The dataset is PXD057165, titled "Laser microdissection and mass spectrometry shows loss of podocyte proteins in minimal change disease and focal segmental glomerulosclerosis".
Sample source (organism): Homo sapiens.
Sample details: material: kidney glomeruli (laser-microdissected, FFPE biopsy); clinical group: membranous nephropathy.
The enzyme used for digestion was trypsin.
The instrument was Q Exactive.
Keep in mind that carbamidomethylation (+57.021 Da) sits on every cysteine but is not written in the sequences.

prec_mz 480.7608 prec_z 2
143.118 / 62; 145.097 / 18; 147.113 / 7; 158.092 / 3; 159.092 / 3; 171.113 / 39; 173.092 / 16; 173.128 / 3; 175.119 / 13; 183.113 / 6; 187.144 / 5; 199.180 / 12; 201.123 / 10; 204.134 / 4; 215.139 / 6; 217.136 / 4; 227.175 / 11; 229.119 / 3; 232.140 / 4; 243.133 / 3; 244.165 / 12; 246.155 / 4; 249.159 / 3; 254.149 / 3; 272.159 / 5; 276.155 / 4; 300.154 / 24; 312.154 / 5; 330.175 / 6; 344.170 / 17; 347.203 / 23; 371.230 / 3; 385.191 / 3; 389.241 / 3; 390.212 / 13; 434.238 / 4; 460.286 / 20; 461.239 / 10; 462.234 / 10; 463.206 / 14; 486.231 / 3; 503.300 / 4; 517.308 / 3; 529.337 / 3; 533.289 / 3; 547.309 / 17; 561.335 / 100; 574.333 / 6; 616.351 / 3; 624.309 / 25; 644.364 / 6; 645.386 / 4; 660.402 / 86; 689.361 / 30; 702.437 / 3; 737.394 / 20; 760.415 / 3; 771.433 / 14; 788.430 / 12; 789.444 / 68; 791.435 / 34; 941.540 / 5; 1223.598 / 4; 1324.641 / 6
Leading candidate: TAVN[Deamidated]ALWGK (fairly confident)
Chemical formula: C44H69N11O13
Explained intensity: 15%
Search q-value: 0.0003
Organism: Homo sapiens
Observed mass: 959.507 Da
Identified fragments: {"y1": 147.113, "y2": 204.134, "y3": 390.212, "y4": 503.300, "y5": 574.333, "y6": 689.361, "y7": 788.430, "b2": 173.092, "b3": 272.159, "b3-18": 254.149, "a2": 145.097, "a3": 244.165, "imm W": 159.092}